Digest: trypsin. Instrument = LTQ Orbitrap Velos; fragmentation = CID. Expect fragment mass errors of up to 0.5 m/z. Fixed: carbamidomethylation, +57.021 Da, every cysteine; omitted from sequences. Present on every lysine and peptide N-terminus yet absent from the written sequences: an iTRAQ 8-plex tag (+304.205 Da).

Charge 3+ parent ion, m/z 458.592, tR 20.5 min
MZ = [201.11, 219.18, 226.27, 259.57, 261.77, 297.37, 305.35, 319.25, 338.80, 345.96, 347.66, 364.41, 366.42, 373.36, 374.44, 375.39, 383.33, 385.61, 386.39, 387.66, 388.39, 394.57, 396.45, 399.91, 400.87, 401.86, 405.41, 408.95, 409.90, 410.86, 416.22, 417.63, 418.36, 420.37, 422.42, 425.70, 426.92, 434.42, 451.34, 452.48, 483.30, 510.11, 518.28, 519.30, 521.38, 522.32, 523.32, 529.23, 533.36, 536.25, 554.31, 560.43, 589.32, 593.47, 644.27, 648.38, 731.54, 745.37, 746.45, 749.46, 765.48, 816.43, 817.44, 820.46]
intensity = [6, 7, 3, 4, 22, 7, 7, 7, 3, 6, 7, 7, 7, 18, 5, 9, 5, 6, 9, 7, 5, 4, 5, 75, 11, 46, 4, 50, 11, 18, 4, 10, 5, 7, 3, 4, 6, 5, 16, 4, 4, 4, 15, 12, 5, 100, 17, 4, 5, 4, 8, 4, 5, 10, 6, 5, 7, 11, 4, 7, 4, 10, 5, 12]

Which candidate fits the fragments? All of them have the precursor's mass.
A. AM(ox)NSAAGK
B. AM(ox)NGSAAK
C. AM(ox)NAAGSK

Chosen: B (AM(ox)NGSAAK).

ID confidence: 95%
Matched peaks:
  261.77 y2^2+
  451.34 y1
  452.48 y1 iso1
  522.32 y2
  593.47 y3